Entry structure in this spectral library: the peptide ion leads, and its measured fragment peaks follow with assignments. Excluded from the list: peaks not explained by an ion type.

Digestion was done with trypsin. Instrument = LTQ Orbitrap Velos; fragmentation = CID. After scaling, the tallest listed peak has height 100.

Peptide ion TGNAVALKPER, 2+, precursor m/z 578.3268
175.119, 4 (y1+)
255.109, 2 (b3-H2O+)
273.119, 8 (b3+)
285.155, 1 (internal NAV)
316.161, 4 (a4+)
326.145, 4 (b4-H2O+)
327.128, 3 (b4-NH3+)
344.156, 23 (b4+)
357.218, 2 (y6++)
383.204, 2 (y3-H2O+)
401.214, 76 (y3+)
406.752, 9 (y7++)
415.229, 9 (a5+)
425.215, 6 (b5-H2O+)
426.197, 16 (b5-NH3+)
442.271, 12 (y8++)
443.225, 19 (b5+)
490.778, 2 (y9-NH3++)
496.250, 10 (b6-H2O+)
497.234, 10 (b6-NH3+)
499.293, 20 (y9++)
511.297, 1 (y4-H2O+)
512.287, 1 (y4-NH3+)
514.262, 9 (b6+)
527.804, 5 (y10++)
529.309, 48 (y4+)
569.326, 4 (precursor-H2O++)
569.814, 3 (precursor-NH3++)
599.354, 1 (a7+)
609.335, 10 (b7-H2O+)
610.319, 18 (b7-NH3+)
627.345, 13 (b7+)
642.392, 40 (y5+)
696.403, 2 (y6-NH3+)
713.430, 100 (y6+)
738.409, 3 (b8-NH3+)
755.439, 7 (b8+)
795.475, 3 (y7-NH3+)
812.497, 37 (y7+)
883.537, 7 (y8+)
981.539, 9 (b10+)
Confidence: almost certain, 99%

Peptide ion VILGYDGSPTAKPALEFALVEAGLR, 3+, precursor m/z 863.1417
288.203, 8 (y2+)
345.224, 32 (y3+)
411.225, 5 (internal PALE)
416.260, 38 (y4+)
527.292, 5 (y5-H2O+)
545.304, 83 (y5+)
644.372, 100 (y6+)
661.357, 10 (b6+)
693.393, 11 (y13++)
742.413, 8 (b15++)
757.454, 64 (y7+)
787.401, 10 (b8-H2O+)
792.424, 32 (y23+++)
805.406, 20 (b8+)
806.931, 19 (b16++)
828.494, 38 (y8+)
880.467, 6 (b17++)
880.963, 8 (b17++ 13C)
892.006, 38 (y17++)
906.976, 7 (b18-H2O++)
915.984, 45 (b18++)
935.528, 7 (y18++)
955.531, 5 (y19-NH3++)
963.528, 7 (b19-H2O++)
964.031, 24 (y19++)
972.527, 43 (b19++)
975.565, 30 (y9+)
1013.058, 7 (b20-H2O++)
1021.548, 35 (y20++)
1022.055, 62 (b20++)
1074.549, 14 (b11+)
1086.583, 34 (b21++)
1103.077, 14 (y21++)
1103.581, 23 (y21++ 13C)
1104.596, 24 (y10+)
1122.104, 33 (b22++)
1122.601, 52 (b22++ 13C)
1131.594, 39 (y22++)
1150.611, 21 (b23++)
1151.113, 38 (b23++ 13C)
1188.131, 41 (y23++)
1202.640, 10 (b12+)
1207.162, 9 (b24++)
1207.656, 21 (b24++ 13C)
1385.783, 6 (y13+)
Confidence: almost certain, 99%